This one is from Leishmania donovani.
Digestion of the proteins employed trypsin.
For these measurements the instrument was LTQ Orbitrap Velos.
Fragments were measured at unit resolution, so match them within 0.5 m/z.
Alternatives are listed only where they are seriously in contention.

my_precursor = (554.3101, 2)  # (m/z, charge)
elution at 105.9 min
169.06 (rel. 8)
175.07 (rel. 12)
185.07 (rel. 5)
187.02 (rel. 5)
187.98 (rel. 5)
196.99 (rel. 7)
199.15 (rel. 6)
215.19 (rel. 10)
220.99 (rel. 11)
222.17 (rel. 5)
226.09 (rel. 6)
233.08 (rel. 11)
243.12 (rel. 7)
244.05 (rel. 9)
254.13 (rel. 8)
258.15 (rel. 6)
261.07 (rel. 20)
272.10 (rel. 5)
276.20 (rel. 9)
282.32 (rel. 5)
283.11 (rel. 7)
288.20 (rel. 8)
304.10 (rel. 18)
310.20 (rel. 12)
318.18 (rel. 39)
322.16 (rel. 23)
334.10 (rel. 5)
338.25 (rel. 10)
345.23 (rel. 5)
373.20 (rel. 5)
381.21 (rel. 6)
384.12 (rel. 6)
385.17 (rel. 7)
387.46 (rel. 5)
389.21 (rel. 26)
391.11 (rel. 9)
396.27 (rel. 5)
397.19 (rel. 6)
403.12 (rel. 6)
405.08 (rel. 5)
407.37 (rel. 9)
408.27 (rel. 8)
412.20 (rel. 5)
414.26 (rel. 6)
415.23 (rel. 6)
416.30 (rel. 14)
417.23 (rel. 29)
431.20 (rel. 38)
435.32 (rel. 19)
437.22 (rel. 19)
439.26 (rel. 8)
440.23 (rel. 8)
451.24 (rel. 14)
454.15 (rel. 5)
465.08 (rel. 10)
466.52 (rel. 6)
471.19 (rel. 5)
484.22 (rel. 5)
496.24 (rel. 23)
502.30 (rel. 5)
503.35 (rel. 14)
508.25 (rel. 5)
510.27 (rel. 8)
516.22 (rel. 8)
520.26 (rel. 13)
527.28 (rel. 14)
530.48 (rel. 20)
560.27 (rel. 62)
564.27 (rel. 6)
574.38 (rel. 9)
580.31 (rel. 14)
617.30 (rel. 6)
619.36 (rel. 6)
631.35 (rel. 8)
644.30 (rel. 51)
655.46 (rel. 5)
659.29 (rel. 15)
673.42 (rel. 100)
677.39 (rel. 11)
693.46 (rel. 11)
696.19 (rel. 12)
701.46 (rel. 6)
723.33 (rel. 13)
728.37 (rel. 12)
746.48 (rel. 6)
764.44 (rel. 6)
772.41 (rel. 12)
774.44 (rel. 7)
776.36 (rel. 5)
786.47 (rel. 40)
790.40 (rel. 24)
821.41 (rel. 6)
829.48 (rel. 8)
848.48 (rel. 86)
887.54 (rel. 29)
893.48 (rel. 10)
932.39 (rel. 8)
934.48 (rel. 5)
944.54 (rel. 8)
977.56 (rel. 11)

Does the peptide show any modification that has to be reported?
None to report.

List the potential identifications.
YGTLLEIGNK
Probability correct: 99%

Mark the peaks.
261.07 is y2 | 318.18 is y3 | 431.20 is y4 | 560.27 is y5 | 673.42 is y6 | 786.47 is y7 | 887.54 is y8 | 944.54 is y9 | 220.99 is b2 | 322.16 is b3 | 435.32 is b4 | 677.39 is b6 | 790.40 is b7 | 243.12 is y2-H2O | 414.26 is y4-NH3 | 655.46 is y6-H2O | 304.10 is b3-H2O | 417.23 is b4-H2O | 659.29 is b6-H2O | 772.41 is b7-H2O | 829.48 is b8-H2O